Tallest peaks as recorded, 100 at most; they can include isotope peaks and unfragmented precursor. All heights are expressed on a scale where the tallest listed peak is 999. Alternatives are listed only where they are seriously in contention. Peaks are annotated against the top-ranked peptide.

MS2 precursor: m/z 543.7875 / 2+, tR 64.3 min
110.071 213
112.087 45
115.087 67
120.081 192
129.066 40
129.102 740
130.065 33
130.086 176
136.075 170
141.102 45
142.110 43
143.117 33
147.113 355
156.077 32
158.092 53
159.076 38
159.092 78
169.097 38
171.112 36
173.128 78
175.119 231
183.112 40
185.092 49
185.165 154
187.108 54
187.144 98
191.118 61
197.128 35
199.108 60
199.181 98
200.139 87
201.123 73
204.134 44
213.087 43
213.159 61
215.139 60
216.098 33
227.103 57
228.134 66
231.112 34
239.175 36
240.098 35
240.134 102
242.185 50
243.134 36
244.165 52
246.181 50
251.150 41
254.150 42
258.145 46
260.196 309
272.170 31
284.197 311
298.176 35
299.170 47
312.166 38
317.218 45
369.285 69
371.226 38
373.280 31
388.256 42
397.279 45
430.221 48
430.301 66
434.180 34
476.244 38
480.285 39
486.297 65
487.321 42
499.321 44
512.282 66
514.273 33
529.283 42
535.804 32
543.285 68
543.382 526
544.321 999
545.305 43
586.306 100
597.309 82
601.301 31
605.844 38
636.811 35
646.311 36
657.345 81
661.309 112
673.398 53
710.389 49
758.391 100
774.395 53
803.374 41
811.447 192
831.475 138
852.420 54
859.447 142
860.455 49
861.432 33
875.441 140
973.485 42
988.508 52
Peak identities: 175.119: y1 +R; 529.283: y4 +PAW; 586.306: y5 +G; 657.345: y6 +A; 758.391: y7 +T; 973.485: y9 +SQ; 201.123: b2 +LS; 430.221: b4 +QT; 158.092: y1-NH3; 183.112: b2-H2O; 173.128: a2; 112.087: immonium R-NH3; 159.092: immonium W
Sequences that fit:
1) LSQTAGPAWR | 90%
Modifications: none
Chemical formula: C48H75N15O14
Theoretical neutral mass: 1085.5618 Da
Precursor error: -1.2 ppm
Bond coverage: 7 of 9
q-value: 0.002
Protein match: Alpha-ketoglutarate-dependent dioxygenase alkB homolog 3 (Alkbh3, Q8K1E6)
Organism: Mus musculus
Neutral mass: 1085.560 Da
Residues whose order the peaks leave open: P7-W9

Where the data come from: Species of origin: Mus musculus. Digestion of the proteins employed trypsin. Measured on Orbitrap Exploris 480 (HCD).